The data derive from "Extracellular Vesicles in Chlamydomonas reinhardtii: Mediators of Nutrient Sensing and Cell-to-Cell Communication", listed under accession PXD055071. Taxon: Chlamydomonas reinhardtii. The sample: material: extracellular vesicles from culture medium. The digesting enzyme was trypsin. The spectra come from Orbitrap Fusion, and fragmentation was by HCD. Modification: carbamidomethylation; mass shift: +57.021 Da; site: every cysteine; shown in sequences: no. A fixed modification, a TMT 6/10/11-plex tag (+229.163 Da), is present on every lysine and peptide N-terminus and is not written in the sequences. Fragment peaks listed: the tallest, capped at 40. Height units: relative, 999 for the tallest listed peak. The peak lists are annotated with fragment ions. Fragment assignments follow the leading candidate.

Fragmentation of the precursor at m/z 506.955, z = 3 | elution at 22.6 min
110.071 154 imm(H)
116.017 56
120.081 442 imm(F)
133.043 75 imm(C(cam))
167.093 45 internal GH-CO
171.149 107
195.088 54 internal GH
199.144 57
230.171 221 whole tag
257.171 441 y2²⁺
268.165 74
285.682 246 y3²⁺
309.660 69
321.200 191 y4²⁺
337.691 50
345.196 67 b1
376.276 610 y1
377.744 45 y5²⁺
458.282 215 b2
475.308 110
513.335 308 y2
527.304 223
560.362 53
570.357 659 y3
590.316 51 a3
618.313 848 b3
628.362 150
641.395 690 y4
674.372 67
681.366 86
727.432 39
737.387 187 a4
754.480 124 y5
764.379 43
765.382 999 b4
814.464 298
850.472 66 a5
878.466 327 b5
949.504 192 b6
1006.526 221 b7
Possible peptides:
* DICFLAGHK (0.99)
Chemical formula: C63[13C]8H113N15[15N]2O17S
Monoisotopic mass: 1517.8430 Da
Backbone bonds with an ion: 8 of 8
From protein: Kazal-like domain-containing protein (CHLRE_14g632450v5, A0A2K3CYT0)
Species: Chlamydomonas reinhardtii